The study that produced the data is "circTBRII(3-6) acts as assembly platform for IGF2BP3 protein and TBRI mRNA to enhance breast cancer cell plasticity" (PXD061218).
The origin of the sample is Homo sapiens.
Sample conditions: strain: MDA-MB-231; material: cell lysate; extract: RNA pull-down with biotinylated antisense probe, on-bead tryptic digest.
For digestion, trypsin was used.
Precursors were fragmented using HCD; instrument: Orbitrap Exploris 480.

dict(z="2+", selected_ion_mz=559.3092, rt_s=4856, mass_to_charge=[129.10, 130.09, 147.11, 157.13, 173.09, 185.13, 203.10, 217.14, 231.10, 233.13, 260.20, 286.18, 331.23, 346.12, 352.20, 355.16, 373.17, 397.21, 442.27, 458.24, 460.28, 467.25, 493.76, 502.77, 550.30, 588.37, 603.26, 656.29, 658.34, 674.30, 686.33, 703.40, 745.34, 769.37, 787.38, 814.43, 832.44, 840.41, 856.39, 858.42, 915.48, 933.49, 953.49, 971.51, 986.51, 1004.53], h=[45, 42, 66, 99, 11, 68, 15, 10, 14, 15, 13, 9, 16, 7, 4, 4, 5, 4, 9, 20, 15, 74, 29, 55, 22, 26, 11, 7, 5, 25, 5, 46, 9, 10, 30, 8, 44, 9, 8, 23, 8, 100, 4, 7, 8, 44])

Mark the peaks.
147.11 = y1, 260.20 = y2, 331.23 = y3, 460.28 = y4, 588.37 = y5, 703.40 = y6, 352.20 = y6(2+), 832.44 = y7, 933.49 = y8, 467.25 = y8(2+), 1004.53 = y9, 502.77 = y9(2+), 185.13 = b2, 286.18 = b3, 658.34 = b6, 787.38 = b7, 858.42 = b8, 971.51 = b9, 129.10 = y1-18, 130.09 = y1-17, 442.27 = y4-18, 814.43 = y7-18, 915.48 = y8-18, 458.24 = y8-18(2+), 986.51 = y9-18, 493.76 = y9-18(2+), 397.21 = b4-18, 769.37 = b7-18, 840.41 = b8-18, 953.49 = b9-18, 157.13 = a2, 550.30 = precursor-18(2+), 173.09 = internal-AT, 203.10 = internal-TE-28, 231.10 = internal-TE, 346.12 = internal-TED, 355.16 = internal-EDK-18, 373.17 = internal-EDK

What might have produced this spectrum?
LATEDKEALK
Conf.: near certain, 99%
Next best: -

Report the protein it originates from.
Poly [ADP-ribose] polymerase 1 (PARP1, P09874), residues 187 to 196.

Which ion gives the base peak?
The annotation at m/z 933.49 is y8, which stands for the last 8 residues (TEDKEALK), charge 1+.